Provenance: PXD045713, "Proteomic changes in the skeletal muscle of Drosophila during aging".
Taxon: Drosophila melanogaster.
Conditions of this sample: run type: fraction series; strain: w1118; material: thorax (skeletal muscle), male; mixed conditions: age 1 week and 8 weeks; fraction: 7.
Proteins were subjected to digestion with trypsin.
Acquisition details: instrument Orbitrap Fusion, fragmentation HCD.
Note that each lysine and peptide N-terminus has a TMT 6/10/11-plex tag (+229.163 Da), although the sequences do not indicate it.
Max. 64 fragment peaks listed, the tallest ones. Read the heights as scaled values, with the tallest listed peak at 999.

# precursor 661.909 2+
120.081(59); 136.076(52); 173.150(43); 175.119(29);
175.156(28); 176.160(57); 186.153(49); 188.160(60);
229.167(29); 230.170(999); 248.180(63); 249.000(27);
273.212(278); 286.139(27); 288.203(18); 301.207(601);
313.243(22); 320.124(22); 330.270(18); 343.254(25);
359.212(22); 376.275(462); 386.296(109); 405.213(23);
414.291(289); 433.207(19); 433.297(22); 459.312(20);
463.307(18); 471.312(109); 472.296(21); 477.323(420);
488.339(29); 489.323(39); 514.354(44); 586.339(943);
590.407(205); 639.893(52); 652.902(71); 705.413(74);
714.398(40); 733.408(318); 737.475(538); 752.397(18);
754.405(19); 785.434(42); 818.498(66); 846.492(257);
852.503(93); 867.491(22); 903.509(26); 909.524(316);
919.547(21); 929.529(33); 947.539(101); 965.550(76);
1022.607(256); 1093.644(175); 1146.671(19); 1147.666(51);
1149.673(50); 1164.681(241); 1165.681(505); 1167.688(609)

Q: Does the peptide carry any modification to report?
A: None to report.

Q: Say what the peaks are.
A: 376.28 is y_1 +K | 477.32 is y_2 +T | 590.41 is y_3 +L | 737.48 is y_4 +F | 852.50 is y_5 +D | 909.52 is y_6 +G | 1022.61 is y_7 +L | 301.21 is b_1 +A | 414.29 is b_2 +L | 471.31 is b_3 +G | 586.34 is b_4 +D | 733.41 is b_5 +F | 846.49 is b_6 +L | 947.54 is b_7 +T | 459.31 is y_2-H2O | 929.53 is b_7-H2O | 273.21 is a_1 | 386.30 is a_2 | 705.41 is a_5 | 818.50 is a_6 | 919.55 is a_7 | 652.90 is precursor-H2O++ | 286.14 is LGD internal | 320.12 is GDF internal | 433.21 is LGDF internal | 120.08 is imm. F | 230.17 is tag ion

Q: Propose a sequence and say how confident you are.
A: ALGDFLTK
Confidence in the match: secure, 99%

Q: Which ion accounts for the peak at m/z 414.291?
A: What appears at m/z 414.291 is b_2, namely the first 2 residues (AL), charge 1+.

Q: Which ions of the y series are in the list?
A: y1, y2, y3, y4, y5, y6 and y7.